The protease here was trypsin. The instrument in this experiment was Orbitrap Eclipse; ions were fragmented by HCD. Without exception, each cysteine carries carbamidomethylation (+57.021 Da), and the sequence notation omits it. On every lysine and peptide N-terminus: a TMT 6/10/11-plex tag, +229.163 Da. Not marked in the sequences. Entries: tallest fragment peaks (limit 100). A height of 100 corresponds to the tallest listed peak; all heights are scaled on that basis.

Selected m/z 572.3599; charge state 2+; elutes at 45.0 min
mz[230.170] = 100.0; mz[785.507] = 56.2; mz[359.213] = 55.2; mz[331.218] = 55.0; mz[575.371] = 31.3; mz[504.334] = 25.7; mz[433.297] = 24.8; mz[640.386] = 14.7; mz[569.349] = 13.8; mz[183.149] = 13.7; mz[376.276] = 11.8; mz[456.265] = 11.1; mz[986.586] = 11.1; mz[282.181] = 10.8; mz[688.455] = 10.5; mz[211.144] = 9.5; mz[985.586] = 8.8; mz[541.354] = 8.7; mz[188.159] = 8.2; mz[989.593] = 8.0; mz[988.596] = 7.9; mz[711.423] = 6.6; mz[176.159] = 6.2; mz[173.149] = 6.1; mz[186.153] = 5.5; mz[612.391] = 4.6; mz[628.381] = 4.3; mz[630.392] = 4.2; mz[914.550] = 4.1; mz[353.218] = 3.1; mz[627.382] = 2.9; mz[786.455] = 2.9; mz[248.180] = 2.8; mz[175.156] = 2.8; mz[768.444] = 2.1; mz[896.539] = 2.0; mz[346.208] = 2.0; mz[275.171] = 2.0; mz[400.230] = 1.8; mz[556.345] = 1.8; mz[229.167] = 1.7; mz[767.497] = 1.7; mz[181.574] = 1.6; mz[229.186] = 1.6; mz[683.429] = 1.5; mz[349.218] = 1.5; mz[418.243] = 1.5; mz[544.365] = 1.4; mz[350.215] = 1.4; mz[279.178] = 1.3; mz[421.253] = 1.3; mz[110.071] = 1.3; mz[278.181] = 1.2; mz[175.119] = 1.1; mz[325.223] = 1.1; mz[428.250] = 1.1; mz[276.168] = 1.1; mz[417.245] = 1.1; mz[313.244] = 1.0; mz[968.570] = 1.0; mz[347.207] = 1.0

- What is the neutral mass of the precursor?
  1142.705 Da = 2 × (m/z − 1.00728).

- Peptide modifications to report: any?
  None to report.

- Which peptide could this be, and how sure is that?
  EPLAAGK
Estimated confidence: firm

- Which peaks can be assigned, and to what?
    230.170 cleaved tag
  785.507 y6
  359.213 b1
  331.218 a1
  575.371 y4
  504.334 y3
  433.297 y2
  640.386 b4
  569.349 b3
  183.149 int(PL-CO)
  376.276 y1
  456.265 b2
  282.181 int(PLA)
  688.455 y5
  211.144 int(PL)
  541.354 a3
  711.423 b5
  612.391 a4
  353.218 int(PLAA)
  768.444 b6
  683.429 a5

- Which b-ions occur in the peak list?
  b1, b2, b3, b4, b5 and b6.

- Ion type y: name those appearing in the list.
  y1, y2, y3, y4, y5 and y6.